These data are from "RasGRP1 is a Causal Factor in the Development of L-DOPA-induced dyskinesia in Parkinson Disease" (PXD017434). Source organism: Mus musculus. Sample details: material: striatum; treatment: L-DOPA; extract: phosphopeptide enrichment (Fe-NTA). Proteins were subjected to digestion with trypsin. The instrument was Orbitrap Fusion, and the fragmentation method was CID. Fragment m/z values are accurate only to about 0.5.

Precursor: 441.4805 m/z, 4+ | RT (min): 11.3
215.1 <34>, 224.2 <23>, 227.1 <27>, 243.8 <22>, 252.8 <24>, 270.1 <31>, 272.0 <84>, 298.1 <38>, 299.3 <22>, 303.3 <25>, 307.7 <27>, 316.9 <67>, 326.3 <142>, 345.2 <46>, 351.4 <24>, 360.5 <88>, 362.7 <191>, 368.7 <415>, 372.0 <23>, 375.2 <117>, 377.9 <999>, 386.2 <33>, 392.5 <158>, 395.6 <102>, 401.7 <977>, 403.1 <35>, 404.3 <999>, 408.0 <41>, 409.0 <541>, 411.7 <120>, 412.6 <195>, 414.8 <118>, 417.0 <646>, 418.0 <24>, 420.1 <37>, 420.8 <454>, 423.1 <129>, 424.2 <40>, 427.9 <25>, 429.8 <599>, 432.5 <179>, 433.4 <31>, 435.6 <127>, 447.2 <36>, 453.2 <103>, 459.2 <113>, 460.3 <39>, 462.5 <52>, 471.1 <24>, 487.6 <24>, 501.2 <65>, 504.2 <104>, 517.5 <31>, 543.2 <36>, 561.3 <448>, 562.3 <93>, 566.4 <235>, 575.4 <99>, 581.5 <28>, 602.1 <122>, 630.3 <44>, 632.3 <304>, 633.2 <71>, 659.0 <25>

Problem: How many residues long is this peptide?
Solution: The peptide has 12 residues.

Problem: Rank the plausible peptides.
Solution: (+229.16)-K(+229.16)HT(+79.97)PEAGGSGQR
Reliability: high, 99%
Other candidates: none

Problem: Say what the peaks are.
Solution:
b3-98^2: 404.3
b6^3: 401.7
precursor-98^4: 417.0
y9^2: 429.8
b7^3 or y9-18^2: 420.8
y6: 561.3
y7: 632.3
b5^2: 566.4
b2^2: 362.7
b6^2: 602.1
y5: 504.2
b3^2 or b4-98^2: 453.2
y6+i: 562.3
y7+i: 633.2
y4: 447.2
b5-98^2: 517.5
b7-98^2: 581.5
y2: 303.3

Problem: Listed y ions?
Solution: y2, y4, y5, y6, y7 and y9.